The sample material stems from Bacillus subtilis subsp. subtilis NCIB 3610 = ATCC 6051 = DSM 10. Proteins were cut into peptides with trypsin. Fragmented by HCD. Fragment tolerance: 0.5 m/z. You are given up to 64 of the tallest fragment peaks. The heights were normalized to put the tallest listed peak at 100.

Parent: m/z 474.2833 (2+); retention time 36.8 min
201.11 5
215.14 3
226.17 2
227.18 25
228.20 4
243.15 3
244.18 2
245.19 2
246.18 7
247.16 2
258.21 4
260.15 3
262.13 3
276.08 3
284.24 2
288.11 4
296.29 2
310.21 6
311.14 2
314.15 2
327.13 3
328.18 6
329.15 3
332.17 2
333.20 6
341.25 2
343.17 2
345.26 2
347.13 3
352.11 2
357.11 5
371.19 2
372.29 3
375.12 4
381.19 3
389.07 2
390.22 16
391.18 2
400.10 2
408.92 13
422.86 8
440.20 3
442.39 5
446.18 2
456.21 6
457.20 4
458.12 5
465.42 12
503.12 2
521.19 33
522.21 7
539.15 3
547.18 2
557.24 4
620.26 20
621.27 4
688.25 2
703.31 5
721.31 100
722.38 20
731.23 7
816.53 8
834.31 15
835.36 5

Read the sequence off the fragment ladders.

With a charge of 2+, the precursor at m/z 474.2833 amounts to 946.552 Da as a neutral molecule.

y-ion series, C-terminus onward, starting at 19.018 (water plus a proton):
y2 246.18: +227.16 = a gap that fits A + R, or K/Q + V, or L/I + N (order open)
y3 333.20: +87.02 = S
y4 390.22: +57.02 = G
y5 521.19: +130.97 = M
y6 620.26: +99.07 = V
y7 721.31: +101.05 = T
y8 834.31: +113.00 = L/I
Delta (MH+ - last y): 113.25 = L/I

The b series is read from the N-terminus and starts from a proton (1.007):
b2 227.18: +226.17 = a gap that fits E + P, or L/I + L/I (order open)
b3 328.18: +101.00 = T

So far the sequence reads LLTVMGS[227.16 Da], with masses in place of the unread parts. Leu and Ile weigh the same, so both are written L.

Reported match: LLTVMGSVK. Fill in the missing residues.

The gap of 227.16 is VK, calculated 227.163.
The whole peptide comes to 946.552 Da, against 946.552 measured.

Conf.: 99%
Fragment assignments: 721.31 y7; 521.19 y5; 227.18 b2; 620.26 y6; 722.38 y7 13C; 390.22 y4; 834.31 y8; 408.92 y8-H2O++; 465.42 prec-H2O++; 522.21 y5 13C; 246.18 y2; 310.21 b3-H2O; 328.18 b3; 333.20 y3; 703.31 y7-H2O; 835.36 y8 13C; 621.27 y6 13C; 391.18 y4 13C